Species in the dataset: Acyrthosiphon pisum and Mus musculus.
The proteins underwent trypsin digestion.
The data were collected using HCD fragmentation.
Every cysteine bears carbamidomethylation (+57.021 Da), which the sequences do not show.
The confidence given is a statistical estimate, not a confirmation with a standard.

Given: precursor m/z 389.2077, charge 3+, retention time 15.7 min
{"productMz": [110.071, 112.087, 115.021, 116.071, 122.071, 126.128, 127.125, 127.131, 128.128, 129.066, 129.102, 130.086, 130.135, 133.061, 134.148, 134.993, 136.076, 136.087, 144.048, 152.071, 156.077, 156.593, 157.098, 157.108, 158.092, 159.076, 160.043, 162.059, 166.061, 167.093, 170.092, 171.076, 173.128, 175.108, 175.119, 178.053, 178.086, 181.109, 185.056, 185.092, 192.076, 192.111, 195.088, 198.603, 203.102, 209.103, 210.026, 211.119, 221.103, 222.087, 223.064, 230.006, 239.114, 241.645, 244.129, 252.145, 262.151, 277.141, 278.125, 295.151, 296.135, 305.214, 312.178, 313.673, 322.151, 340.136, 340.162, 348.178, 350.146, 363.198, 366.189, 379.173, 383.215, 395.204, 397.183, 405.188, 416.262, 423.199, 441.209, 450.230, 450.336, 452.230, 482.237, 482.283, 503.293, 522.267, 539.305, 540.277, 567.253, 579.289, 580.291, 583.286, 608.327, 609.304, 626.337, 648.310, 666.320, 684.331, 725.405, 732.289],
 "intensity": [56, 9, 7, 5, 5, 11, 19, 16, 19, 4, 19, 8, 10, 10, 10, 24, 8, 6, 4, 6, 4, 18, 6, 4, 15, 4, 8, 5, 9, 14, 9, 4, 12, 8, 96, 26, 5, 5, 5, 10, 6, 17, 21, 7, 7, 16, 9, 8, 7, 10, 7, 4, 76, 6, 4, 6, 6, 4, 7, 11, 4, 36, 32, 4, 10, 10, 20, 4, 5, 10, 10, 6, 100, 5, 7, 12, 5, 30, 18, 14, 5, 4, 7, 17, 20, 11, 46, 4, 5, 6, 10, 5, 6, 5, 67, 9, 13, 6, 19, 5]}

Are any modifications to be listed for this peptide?
No, nothing to report.

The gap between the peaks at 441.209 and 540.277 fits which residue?
Delta = 99.068; match: valine (V) (residue mass 99.068).

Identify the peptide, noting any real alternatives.
- THTTVSGVAHR, firm

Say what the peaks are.
110.071 -> imm(H) | 112.087 -> imm(R-NH3) | 129.102 -> int. GV-CO | 156.593 -> y2++ | 157.098 -> int. GV | 157.108 -> y1-H2O | 158.092 -> y1-NH3 | 175.108 -> int. TT-CO | 175.119 -> y1 | 181.109 -> int. AH-CO | 185.092 -> int. TT-H2O | 192.111 -> y3++ | 203.102 -> int. TT | 209.103 -> int. AH | 211.119 -> a2 | 221.103 -> b2-H2O | 239.114 -> b2 | 241.645 -> y4++ | 244.129 -> int. VSG | 295.151 -> y2-NH3 | 312.178 -> y2 | 313.673 -> y6++ | 322.151 -> b3-H2O | 340.162 -> b3 | 366.189 -> y3-NH3 | 383.215 -> y3 | 423.199 -> b4-H2O | 441.209 -> b4 | 482.283 -> y4 | 522.267 -> b5-H2O | 539.305 -> y5 | 540.277 -> b5 | 608.327 -> y6-H2O | 609.304 -> b6-H2O | 626.337 -> y6 | 666.320 -> b7-H2O | 684.331 -> b7 | 725.405 -> y7